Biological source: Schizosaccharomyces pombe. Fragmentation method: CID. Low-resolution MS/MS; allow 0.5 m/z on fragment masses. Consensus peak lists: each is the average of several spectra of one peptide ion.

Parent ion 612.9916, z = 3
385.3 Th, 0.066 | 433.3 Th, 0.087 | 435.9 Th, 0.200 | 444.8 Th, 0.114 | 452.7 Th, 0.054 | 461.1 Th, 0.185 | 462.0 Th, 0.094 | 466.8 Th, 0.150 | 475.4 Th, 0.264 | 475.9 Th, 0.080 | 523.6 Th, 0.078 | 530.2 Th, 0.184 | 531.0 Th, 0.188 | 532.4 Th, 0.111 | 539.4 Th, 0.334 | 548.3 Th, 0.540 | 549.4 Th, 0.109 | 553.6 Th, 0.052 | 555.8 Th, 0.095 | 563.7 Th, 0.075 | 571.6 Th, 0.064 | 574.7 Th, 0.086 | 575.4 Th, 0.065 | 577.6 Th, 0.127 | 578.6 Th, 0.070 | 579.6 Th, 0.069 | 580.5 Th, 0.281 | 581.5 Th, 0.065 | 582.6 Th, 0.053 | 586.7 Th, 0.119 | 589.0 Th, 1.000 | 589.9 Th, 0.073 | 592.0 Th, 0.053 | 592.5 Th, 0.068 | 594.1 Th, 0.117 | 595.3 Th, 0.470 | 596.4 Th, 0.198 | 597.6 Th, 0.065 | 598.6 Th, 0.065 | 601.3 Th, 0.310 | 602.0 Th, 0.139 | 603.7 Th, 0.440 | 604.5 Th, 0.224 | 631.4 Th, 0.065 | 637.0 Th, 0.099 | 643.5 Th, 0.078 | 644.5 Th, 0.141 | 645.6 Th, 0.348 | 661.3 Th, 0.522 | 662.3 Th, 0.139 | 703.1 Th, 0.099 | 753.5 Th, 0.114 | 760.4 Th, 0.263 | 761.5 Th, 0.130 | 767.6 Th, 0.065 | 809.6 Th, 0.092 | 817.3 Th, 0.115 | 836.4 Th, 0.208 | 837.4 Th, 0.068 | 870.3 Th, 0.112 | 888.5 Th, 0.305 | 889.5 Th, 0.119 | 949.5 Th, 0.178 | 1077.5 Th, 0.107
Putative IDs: {"AVLHDNWIQVLDTQGK": 0.99}
Mods: none | Chemical formula: C82H129N23O25 | Monoisotopic mass: 1835.9530 Da | Intensity explained: 50% | From protein: Nucleoporin nup132 (nup132, Q9UTH0) | Protein positions: 1048-1063 | Species: Schizosaccharomyces pombe | Residues the ladder does not order: A1-W7, G15-K16
Identified fragments:
385.3 Th, 0.066 (?) | 433.3 Th, 0.087 (y4+) | 435.9 Th, 0.200 (y8-H2O++) | 444.8 Th, 0.114 (y8++) | 452.7 Th, 0.054 (?) | 461.1 Th, 0.185 (?) | 462.0 Th, 0.094 (?) | 466.8 Th, 0.150 (?) | 475.4 Th, 0.264 (b8++) | 475.9 Th, 0.080 (?) | 523.6 Th, 0.078 (?) | 530.2 Th, 0.184 (?) | 531.0 Th, 0.188 (?) | 532.4 Th, 0.111 (?) | 539.4 Th, 0.334 (b9++) | 548.3 Th, 0.540 (y5+) | 549.4 Th, 0.109 (y5+ isotope) | 553.6 Th, 0.052 (?) | 555.8 Th, 0.095 (?) | 563.7 Th, 0.075 (?) | 571.6 Th, 0.064 (?) | 574.7 Th, 0.086 (?) | 575.4 Th, 0.065 (?) | 577.6 Th, 0.127 (?) | 578.6 Th, 0.070 (?) | 579.6 Th, 0.069 (?) | 580.5 Th, 0.281 (?) | 581.5 Th, 0.065 (?) | 582.6 Th, 0.053 (?) | 586.7 Th, 0.119 (?) | 589.0 Th, 1.000 (b10++) | 589.9 Th, 0.073 (?) | 592.0 Th, 0.053 (?) | 592.5 Th, 0.068 (?) | 594.1 Th, 0.117 (?) | 595.3 Th, 0.470 (?) | 596.4 Th, 0.198 (?) | 597.6 Th, 0.065 (?) | 598.6 Th, 0.065 (?) | 601.3 Th, 0.310 (?) | 602.0 Th, 0.139 (?) | 603.7 Th, 0.440 (?) | 604.5 Th, 0.224 (?) | 631.4 Th, 0.065 (?) | 637.0 Th, 0.099 (?) | 643.5 Th, 0.078 (?) | 644.5 Th, 0.141 (?) | 645.6 Th, 0.348 (b11++) | 661.3 Th, 0.522 (y6+) | 662.3 Th, 0.139 (y6+ isotope) | 703.1 Th, 0.099 (b12++) | 753.5 Th, 0.114 (b13++) | 760.4 Th, 0.263 (y7+) | 761.5 Th, 0.130 (y7+ isotope) | 767.6 Th, 0.065 (?) | 809.6 Th, 0.092 (?) | 817.3 Th, 0.115 (b14++) | 836.4 Th, 0.208 (b7+) | 837.4 Th, 0.068 (b7+ isotope) | 870.3 Th, 0.112 (?) | 888.5 Th, 0.305 (y8+) | 889.5 Th, 0.119 (y8+ isotope) | 949.5 Th, 0.178 (b8+) | 1077.5 Th, 0.107 (b9+)